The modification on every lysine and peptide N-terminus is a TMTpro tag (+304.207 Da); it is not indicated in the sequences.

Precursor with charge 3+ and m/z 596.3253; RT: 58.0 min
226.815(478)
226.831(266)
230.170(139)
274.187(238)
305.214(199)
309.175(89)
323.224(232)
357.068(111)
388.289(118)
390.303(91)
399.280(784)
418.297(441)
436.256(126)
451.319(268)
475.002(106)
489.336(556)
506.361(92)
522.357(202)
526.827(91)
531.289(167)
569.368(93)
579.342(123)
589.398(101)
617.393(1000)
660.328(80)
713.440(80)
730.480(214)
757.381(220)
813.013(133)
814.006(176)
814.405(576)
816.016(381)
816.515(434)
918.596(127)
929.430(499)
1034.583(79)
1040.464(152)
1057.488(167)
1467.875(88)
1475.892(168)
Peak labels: 274.187 -> y2, 305.214 -> tag ion, 390.303 -> a1, 418.297 -> b1, 489.336 -> b2, 531.289 -> y4, 589.398 -> a3, 617.393 -> b3, 660.328 -> y5, 730.480 -> b4, 757.381 -> y6, 814.405 -> y7, 929.430 -> y8, 1040.464 -> y9-NH3, 1057.488 -> y9
Interpretation: LAQLQDGPEQEVR
Confidence: 0.99
Modified residues: only the fixed ones; Elemental formula: C70[13C]7H128N20[15N]2O26; Calculated monoisotopic mass: 1785.9546 Da; Precursor error: -0.3 ppm; Matched intensity: 49%; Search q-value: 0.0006; Protein match: DNA polymerase III subunit delta' (holB, Q6MP27); Protein positions: 192-204; Taxon: Bdellovibrio bacteriovorus; Measured neutral mass: 1785.954 Da; Order taken from the database: Q10-E11, V12-R13

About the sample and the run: The sample was obtained from Bdellovibrio bacteriovorus HD100. Sample conditions: strain: HD100 and K-12 MG1655; material: cell pellet; genotype: wild type; medium: Ca/HEPES buffer. The proteins had been digested by trypsin. Mass spectrometer: Orbitrap Fusion Lumos.